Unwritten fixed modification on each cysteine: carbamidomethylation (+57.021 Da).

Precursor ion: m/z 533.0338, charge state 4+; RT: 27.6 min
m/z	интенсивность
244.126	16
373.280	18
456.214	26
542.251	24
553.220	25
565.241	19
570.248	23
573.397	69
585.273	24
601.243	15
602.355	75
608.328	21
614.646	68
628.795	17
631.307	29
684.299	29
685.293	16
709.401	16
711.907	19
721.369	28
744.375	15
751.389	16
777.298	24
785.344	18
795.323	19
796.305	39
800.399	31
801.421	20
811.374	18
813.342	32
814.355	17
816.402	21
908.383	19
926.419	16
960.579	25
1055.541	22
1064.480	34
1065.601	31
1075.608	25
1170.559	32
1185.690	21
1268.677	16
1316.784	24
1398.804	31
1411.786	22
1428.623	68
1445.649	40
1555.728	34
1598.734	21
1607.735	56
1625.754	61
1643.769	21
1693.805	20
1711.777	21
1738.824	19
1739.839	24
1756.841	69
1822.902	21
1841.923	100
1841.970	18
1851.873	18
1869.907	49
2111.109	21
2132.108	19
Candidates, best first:
* KMCTEYLTVYEQPLLIK (prob. 0.90)
Elemental formula: C97H157N21O28S2; Share of listed intensity explained: 34%; Source protein: Carrier domain-containing protein (D1632_14435, A0A3M7L979); Protein positions: 493-509; Stretches of unproven order: K1-Y6, T8-P13, I16-K17
Assigned peaks:
ion	m/z
y3	373.280
y10²⁺	602.355
b6-H2O	795.323
b6-NH3	796.305
b6	813.342
b7-H2O	908.383
b7	926.419
y10-H2O	1185.690
y11	1316.784
b13-H2O	1625.754
b13	1643.769
b14-H2O	1738.824
b14-NH3	1739.839
b14	1756.841
a15	1841.923
b15-H2O	1851.873
b15	1869.907

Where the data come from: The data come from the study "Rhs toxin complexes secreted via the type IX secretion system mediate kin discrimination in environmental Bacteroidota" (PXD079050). The analysed material came from Chryseobacterium nematophagum. Sample details: material: culture supernatant (secreted proteins); time: overnight culture; extract: TCA precipitation. enzyme=trypsin. Which instrument? timsTOF HT.